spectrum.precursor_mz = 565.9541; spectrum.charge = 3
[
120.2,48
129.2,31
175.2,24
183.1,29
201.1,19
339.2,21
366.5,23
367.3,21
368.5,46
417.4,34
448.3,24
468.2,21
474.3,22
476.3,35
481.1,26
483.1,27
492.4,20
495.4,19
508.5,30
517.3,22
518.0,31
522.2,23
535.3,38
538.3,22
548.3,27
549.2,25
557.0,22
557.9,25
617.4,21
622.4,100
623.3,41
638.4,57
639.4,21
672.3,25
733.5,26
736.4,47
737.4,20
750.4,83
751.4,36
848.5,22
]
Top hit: VKS[+79.9663]IDLPIQSSLC[+57.0215]R
Confidence: 0.99
Mods: phosphorylation on S3 and carbamidomethylation on C13
Chemical formula: C69H123N20O25PS
Theoretical neutral mass: 1694.8427 Da
Error: -1.3 ppm
Backbone bonds with an ion: 7 of 13
From protein: Heat shock 70 kDa protein 4L (HSPA4L, O95757)
Neutral mass: 1694.840 Da
Annotated peaks: 175.2 is y1, 448.3 is y3, 535.3 is y4, 622.4 is y5, 750.4 is y6, 481.1 is y8++, 736.4 is b6, 417.4 is b7++, 517.3 is y4-H2O, 733.5 is y6-NH3, 638.4 is b6-H3PO4, 368.5 is b7-H3PO4++, 848.5 is b8-H3PO4, 639.4 is b6-H3PO4 isotope, 737.4 is b6 isotope, 751.4 is y6 isotope

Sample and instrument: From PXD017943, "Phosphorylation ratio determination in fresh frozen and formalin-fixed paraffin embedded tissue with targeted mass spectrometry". The sample analysed here came from Homo sapiens. Tissue sections lysed in Rapigest (FFPE after xylene/ethanol deparaffinisation, 90°C), reduced, alkylated, trypsin digested, spiked with SIL peptides, C18 desalted and Fe-NTA enriched on AssayMAP Bravo; PRM on Orbitrap Fusion Lumos. Sample conditions: material: fresh frozen brain tissue; clinical group: normal brain. MS instrument: Orbitrap Fusion Lumos. Fragment m/z values are accurate only to about 0.5.